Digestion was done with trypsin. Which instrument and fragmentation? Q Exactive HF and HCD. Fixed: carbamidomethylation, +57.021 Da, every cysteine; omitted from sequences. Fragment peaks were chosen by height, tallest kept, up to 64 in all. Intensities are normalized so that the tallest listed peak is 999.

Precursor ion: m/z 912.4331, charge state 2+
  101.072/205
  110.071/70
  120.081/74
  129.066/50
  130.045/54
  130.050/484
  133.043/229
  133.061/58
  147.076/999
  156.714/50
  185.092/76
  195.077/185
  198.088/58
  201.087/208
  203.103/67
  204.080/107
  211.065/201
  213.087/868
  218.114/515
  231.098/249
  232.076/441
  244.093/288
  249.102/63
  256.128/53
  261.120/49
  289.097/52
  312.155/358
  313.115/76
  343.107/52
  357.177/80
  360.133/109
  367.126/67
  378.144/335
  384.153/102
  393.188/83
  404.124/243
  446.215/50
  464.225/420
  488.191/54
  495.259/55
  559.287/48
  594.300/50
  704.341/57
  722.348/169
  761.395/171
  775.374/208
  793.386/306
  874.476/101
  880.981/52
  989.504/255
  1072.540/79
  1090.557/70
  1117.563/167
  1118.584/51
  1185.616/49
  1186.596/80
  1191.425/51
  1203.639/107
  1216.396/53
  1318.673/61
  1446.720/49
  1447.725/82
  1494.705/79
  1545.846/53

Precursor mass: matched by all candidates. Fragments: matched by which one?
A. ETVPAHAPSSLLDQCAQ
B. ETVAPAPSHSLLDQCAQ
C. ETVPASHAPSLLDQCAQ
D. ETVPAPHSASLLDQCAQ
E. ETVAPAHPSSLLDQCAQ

Candidate C. Matching b and y ions: 9 for A, 9 for B, 11 for C, 9 for D and 9 for E.

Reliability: very high
Annotated peaks: 101.072 [imm Q] | 110.071 [imm H] | 129.066 [y(1)-H2O] | 130.050 [y(1)-NH3] | 133.043 [imm C(cam)] | 147.076 [y(1)] | 185.092 [internal PS] | 201.087 [y(2)-NH3] | 203.103 [a(2)] | 204.080 [internal CA-CO] | 213.087 [b(2)-H2O] | 218.114 [y(2)] | 231.098 [b(2)] | 232.076 [internal CA] | 244.093 [internal DQ] | 256.128 [internal PAS] | 289.097 [internal QC] | 312.155 [b(3)-H2O] | 357.177 [internal LDQ] | 360.133 [y(3)-H2O] | 378.144 [y(3)] | 393.188 [internal PASH] | 404.124 [internal DQC] | 464.225 [internal PASHA] | 488.191 [y(4)-H2O] | 704.341 [b(7)-H2O] | 722.348 [b(7)] | 775.374 [b(8)-H2O] | 793.386 [b(8)] | 1072.540 [b(11)-H2O] | 1090.557 [b(11)] | 1203.639 [b(12)] | 1318.673 [b(13)] | 1446.720 [b(14)] | 1447.725 [b(14) isotope] | 1494.705 [y(14)]